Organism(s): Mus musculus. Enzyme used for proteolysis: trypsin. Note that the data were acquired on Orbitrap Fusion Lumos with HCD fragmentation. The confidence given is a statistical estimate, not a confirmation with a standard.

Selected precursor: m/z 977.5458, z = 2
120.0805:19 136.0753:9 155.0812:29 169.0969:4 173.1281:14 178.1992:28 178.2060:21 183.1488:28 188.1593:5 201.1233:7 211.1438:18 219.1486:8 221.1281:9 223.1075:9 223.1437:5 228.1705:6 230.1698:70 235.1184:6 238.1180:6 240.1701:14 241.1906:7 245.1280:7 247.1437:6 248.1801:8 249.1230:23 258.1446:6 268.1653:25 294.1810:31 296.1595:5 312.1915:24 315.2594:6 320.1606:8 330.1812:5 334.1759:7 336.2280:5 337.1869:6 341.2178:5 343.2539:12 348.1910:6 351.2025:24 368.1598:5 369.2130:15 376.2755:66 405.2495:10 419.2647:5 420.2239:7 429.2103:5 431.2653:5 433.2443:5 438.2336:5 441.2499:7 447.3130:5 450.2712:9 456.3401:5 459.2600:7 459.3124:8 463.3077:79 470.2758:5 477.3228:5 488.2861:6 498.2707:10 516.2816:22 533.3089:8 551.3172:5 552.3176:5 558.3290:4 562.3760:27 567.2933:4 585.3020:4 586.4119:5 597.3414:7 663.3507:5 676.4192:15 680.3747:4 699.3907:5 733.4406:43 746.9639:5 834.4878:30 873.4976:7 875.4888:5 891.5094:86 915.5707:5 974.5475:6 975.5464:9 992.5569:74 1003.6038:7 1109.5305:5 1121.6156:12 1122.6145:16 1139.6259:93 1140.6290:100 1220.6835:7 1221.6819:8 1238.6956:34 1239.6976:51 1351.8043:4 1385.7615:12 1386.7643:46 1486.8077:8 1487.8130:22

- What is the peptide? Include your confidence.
    SIGPLTFVFTGTGNVSK(tmt) [almost certain, 99%]

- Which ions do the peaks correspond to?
  376.2755: y1
463.3077: y2
562.3760: y3
676.4192: y4
733.4406: y5
834.4878: y6
891.5094: y7
992.5569: y8
1139.6259: y9
1238.6956: y10
1385.7615: y11
1486.8077: y12
201.1233: b2
258.1446: b3
873.4976: y7-H2O
974.5475: y8-H2O
1121.6156: y9-H2O
1220.6835: y10-H2O
337.1869: b4-H2O
450.2712: b5-H2O
551.3172: b6-H2O
173.1281: a2
155.0812: GP internal
183.1488: PL-CO internal
211.1438: PL internal
219.1486: FV-CO internal
221.1281: TF-CO internal
247.1437: FV internal
249.1230: TF internal
268.1653: IGP internal
294.1810: PLT-H2O internal
312.1915: PLT internal
330.1812: TFV-H2O internal
348.1910: TFV internal
369.2130: GPLT internal
459.2600: PLTF internal
558.3290: PLTFV internal
120.0805: imm. F
230.1698: cleaved tag
1122.6145: y9-H2O M+1
1140.6290: y9 M+1
1221.6819: y10-H2O M+1
1239.6976: y10 M+1

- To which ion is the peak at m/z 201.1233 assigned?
  Ion: b2. m/z: 201.1233. Corresponds to the first 2 residues (SI), charge 1+.

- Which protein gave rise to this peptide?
  Alpha-aminoadipic semialdehyde synthase, mitochondrial (Aass, Q99K67), residues 213 to 229.

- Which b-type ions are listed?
  b2 and b3.